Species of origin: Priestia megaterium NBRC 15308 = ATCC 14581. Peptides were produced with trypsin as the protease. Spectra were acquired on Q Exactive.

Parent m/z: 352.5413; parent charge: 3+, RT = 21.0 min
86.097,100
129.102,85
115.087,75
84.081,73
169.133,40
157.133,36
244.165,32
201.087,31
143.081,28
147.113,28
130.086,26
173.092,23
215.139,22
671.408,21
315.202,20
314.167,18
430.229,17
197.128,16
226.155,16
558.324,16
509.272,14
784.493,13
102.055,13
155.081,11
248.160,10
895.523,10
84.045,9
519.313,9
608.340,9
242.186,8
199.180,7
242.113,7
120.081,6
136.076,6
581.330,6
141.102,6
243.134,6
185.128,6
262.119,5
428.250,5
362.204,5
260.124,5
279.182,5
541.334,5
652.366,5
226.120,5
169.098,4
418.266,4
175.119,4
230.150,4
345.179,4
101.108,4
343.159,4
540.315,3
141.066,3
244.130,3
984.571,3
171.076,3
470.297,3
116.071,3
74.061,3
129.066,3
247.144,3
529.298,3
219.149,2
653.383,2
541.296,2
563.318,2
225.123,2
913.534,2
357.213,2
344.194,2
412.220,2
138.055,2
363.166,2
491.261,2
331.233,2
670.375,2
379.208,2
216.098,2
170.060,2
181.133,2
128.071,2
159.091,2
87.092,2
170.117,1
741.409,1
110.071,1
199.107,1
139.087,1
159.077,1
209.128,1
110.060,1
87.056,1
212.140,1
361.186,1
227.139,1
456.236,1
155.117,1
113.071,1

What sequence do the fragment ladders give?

The precursor sits at m/z 352.5413 with charge 3+, so the neutral mass is 1054.602 Da.

y ions: C-terminus first, starting mass water plus a proton (19.018):
y1 147.113: +128.095 = K
y2 244.165: +97.052 = P
y3 315.202: +71.037 = A
y4 430.229: +115.027 = D
y5 558.324: +128.095 = K
y6 671.408: +113.084 = L/I
y7 784.493: +113.085 = L/I
y8 913.534: +129.041 = E
y9 984.571: +71.037 = A
Remaining mass between the last y ion and MH+: 71.04 = A

b ladder from the N-terminus, baseline proton = 1.007:
b2 143.081: +142.074 = tentatively A + A
b? 741.409: +598.328 = a stretch that the mass alone does not identify
From the final b ion to the whole peptide (MH+ minus water): 296.19 = a stretch that the mass alone does not identify

The matching peptide is AAELLKDAPK; 1054.602 Da is its calculated mass. Telling L from I takes more than these masses.

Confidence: very strong, 99%
Marked peaks: {"immonium L/I": 86.097, "y1-H2O": 129.102, "a2": 115.087, "immonium K-NH3": 84.081, "y2": 244.165, "b2": 143.081, "y1": 147.113, "y1-NH3": 130.086, "y6": 671.408, "y3": 315.202, "y4": 430.229, "y2-H2O": 226.155, "y5": 558.324, "y7": 784.493, "immonium E": 102.055, "y8-H2O": 895.523, "immonium E-H2O": 84.045, "int. LKDA": 428.250, "b7-H2O^2+": 362.204, "immonium K": 101.108, "y5-H2O": 540.315, "a3": 244.130, "y9": 984.571, "int. LLKD": 470.297, "y1^2+": 74.061, "y5-NH3": 541.296, "y8": 913.534, "int. LKD": 357.213, "y4-H2O": 412.220, "b7": 741.409, "y2-NH3": 227.139}